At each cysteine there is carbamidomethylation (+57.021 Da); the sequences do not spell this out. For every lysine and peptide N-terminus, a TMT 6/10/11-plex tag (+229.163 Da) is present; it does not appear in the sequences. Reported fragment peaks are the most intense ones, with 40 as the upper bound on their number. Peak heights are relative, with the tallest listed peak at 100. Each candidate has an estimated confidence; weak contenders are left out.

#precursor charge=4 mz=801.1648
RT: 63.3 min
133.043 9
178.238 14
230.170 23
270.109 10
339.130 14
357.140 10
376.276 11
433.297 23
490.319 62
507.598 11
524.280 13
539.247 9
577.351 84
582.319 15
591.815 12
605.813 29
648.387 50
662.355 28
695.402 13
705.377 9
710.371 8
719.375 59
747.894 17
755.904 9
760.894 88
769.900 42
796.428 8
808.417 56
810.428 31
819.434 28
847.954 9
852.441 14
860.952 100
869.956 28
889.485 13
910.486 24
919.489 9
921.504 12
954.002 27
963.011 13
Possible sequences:
1. TNHIGHTGYLNTVTVSPDGSLCASGGK, high
Calculated mass: 3200.6290 Da | Precursor error: +0.3 ppm | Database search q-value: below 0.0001 | Precursor neutral mass: 3200.630 Da | Order not fixed by the main ion series: T1-H3, G5-H6, T7-G8, P17-S20
Explained peaks: Imm-C(cam) at 133.043 | tag ion at 230.170 | int(PDG) at 270.109 | int(SPDG) at 357.140 | y1+ at 376.276 | y2+ at 433.297 | y3+ at 490.319 | b8++ at 524.280 | y4+ at 577.351 | b3+ at 582.319 | b9++ at 605.813 | y5+ at 648.387 | b10++ at 662.355 | b4+ at 695.402 | b11-H2O++ at 710.371 | b11++ at 719.375 | b12-H2O++ at 760.894 | b12++ at 769.900 | y6+ at 808.417 | b13-H2O++ at 810.428 | b13++ at 819.434 | b14-H2O++ at 860.952 | b14++ at 869.956 | b6+ at 889.485 | b15-H2O++ at 910.486 | b15++ at 919.489 | y7+ at 921.504 | b16-H2O++ at 954.002 | b16++ at 963.011

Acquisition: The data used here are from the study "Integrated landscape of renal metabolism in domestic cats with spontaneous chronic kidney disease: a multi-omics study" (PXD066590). The sample originates from Felis catus. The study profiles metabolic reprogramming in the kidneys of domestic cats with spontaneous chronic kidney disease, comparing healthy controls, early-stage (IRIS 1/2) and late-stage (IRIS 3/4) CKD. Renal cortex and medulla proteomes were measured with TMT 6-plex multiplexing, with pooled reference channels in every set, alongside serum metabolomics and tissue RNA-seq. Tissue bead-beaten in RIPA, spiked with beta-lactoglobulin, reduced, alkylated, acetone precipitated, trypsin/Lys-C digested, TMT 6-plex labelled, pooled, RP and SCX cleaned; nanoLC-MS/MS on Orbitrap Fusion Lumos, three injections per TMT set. Sample details: material: kidney medulla. Proteins were cut into peptides with trypsin. The mass spectrometer was Orbitrap Fusion Lumos.